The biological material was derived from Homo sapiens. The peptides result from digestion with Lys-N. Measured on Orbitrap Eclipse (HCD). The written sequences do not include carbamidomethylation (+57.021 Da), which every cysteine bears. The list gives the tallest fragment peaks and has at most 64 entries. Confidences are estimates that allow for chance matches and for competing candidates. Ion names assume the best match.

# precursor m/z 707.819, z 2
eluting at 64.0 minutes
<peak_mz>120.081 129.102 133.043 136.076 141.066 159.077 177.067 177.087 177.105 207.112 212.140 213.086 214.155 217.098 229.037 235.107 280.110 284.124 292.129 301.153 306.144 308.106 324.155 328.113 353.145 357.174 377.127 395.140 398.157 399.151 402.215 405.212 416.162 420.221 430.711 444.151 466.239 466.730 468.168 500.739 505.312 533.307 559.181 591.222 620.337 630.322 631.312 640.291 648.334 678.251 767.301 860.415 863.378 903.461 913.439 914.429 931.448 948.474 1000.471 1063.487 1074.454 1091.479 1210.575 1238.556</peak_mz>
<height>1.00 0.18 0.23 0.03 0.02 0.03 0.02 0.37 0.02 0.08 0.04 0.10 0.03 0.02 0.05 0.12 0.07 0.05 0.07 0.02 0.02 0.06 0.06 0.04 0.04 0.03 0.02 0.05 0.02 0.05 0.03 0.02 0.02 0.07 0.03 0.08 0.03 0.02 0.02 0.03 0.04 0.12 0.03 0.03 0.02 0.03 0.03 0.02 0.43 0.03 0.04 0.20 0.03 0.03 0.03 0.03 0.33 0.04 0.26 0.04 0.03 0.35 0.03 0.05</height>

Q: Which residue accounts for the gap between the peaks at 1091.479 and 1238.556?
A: Difference 147.077, in line with phenylalanine (F) (residue mass 147.068).

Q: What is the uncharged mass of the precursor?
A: 1413.623 Da, found by subtracting 1.00728 from the m/z and multiplying the difference by 2.

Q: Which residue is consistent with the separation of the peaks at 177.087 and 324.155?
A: The interval measures 147.068 and matches phenylalanine (F), residue mass 147.068.

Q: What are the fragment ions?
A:
| m/z | ion |
|---|---|
| 120.08 | F immonium |
| 133.04 | C(cam) immonium |
| 136.08 | Y immonium |
| 159.08 | y2-H2O |
| 177.09 | y2 |
| 207.11 | int FS-CO |
| 213.09 | int DP |
| 217.10 | int FS-H2O |
| 235.11 | int FS |
| 280.11 | int CF-CO |
| 284.12 | int PDA |
| 292.13 | int YQ |
| 306.14 | y3-H2O |
| 308.11 | int CF |
| 324.16 | y3 |
| 328.11 | int DPD |
| 357.17 | int QID |
| 377.13 | int CFS-H2O |
| 395.14 | int CFS |
| 399.15 | int DPDA |
| 402.22 | b3-H2O |
| 405.21 | int YQI |
| 420.22 | b3 |
| 430.71 | b7++ |
| 444.15 | int PDAC |
| 505.31 | a4 |
| 533.31 | b4 |
| 591.22 | int PDACF |
| 620.34 | a5 |
| 630.32 | b5-H2O |
| 631.31 | b5-NH3 |
| 648.33 | b5 |
| 678.25 | int PDACFS |
| 767.30 | y7 |
| 860.42 | b7 |
| 903.46 | a8 |
| 913.44 | b8-H2O |
| 914.43 | b8-NH3 |
| 931.45 | b8 |
| 1063.49 | a9 |
| 1074.45 | b9-NH3 |
| 1091.48 | b9 |
| 1238.56 | b10 |

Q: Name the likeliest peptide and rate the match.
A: KYQIDPDACFSA - very high

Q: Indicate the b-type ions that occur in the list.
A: b3, b4, b5, b7, b8, b9 and b10.

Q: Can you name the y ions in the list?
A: y2, y3 and y7.